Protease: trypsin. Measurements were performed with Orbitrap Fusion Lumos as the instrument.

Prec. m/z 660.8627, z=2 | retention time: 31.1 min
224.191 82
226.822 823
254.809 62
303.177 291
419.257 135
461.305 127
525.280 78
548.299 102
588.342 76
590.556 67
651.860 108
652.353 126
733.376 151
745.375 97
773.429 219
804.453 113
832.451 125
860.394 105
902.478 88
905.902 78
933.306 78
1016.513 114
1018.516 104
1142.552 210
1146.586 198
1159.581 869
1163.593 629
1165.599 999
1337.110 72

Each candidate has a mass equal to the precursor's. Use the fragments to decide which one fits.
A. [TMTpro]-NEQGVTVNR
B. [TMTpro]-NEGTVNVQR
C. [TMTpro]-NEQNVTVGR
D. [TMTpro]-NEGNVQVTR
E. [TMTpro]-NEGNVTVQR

A, sequence [TMTpro]-NEQGVTVNR. Matched b and y ions stand at 8 for A, 6 for B, 5 for C, 5 for D and 6 for E.

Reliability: almost certain
Peak labels: 588.342 -> y5; 773.429 -> y7; 902.478 -> y8; 419.257 -> b1; 548.299 -> b2; 733.376 -> b4; 832.451 -> b5; 1146.586 -> b8; 804.453 -> a5; 651.860 -> p-18^2; 652.353 -> p-17^2